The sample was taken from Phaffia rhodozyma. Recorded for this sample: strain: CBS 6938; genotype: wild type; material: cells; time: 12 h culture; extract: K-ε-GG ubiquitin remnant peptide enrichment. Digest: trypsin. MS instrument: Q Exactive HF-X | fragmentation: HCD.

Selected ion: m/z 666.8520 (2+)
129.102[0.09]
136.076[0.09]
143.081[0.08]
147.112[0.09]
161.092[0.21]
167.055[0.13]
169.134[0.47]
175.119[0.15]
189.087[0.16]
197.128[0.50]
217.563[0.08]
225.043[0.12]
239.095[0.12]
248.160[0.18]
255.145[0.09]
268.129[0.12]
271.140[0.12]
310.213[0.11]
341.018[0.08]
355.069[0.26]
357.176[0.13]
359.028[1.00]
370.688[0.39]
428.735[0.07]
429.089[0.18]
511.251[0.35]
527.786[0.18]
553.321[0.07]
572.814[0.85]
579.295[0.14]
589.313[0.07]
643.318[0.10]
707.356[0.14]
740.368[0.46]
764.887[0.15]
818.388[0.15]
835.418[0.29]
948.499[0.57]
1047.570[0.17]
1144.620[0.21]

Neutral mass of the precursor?
Multiplying (m/z − 1.00728) by 2 gives a neutral mass of 1331.689 Da.

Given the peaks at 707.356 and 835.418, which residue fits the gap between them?
Peak-to-peak difference 128.062; matches glutamine (Q), residue mass 128.059.

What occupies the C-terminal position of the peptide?
It is lysine (K).

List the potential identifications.
- TSPVIQQTTETK - 99%

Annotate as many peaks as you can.
mz,ion
147.112,y1
248.160,y2
579.295,y5
707.356,y6
835.418,y7
948.499,y8
1047.570,y9
1144.620,y10
572.814,y10^2
189.087,b2
129.102,y1-H2O
818.388,y7-NH3
268.129,b3-H2O
161.092,a2
310.213,internal-PVI

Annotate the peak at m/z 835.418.
At m/z 835.418 the ion is y7, which denotes the last 7 residues (QQTTETK), charge 1+.